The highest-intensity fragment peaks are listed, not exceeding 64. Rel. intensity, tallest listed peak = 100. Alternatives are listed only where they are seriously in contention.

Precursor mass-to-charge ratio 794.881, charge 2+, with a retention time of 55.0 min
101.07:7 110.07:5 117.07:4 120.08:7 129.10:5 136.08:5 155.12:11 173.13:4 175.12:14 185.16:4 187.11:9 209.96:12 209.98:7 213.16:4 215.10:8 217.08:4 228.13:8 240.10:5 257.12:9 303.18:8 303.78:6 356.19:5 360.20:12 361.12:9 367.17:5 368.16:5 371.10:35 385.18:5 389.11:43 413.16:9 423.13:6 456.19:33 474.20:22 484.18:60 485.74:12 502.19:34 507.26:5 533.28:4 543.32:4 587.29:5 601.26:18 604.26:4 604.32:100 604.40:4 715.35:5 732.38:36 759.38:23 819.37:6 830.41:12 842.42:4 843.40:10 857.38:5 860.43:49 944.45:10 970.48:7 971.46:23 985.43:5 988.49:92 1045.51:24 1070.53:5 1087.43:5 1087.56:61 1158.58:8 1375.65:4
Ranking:
#1 C(+39.99)TGSIVQQQPFGGAR, leaning, 70%
#2 something unlisted, doubtful, 30%
Observed mass: 1587.747 Da
Peak assignments: {"imm(Q)": 101.07, "imm(F)": 120.08, "y1": 175.12, "IV-CO internal": 185.16, "IV internal": 213.16, "VQ internal": 228.13, "QQ internal": 257.12, "y3": 303.18, "VQQ internal": 356.19, "y4": 360.20, "a4": 361.12, "b4-H2O": 371.10, "QQQ internal": 385.18, "b4": 389.11, "a5": 474.20, "b5-H2O": 484.18, "b5": 502.19, "y5": 507.26, "y6-NH3": 587.29, "b6": 601.26, "y6": 604.32, "y7-NH3": 715.35, "y7": 732.38, "y8-NH3": 843.40, "b8": 857.38, "y8": 860.43, "y9-NH3": 971.46, "b9": 985.43, "y9": 988.49, "y10-NH3": 1070.53, "y10": 1087.56}

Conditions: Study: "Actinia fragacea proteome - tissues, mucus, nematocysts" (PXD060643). Organism(s): Actinia fragacea. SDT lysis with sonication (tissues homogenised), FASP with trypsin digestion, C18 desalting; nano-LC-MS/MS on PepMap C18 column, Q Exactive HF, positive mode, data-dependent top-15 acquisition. Recorded for this sample: extract: SDT buffer protein extract, trypsin digest. Protein digestion was performed with trypsin. Instrument: Q Exactive HF, HCD.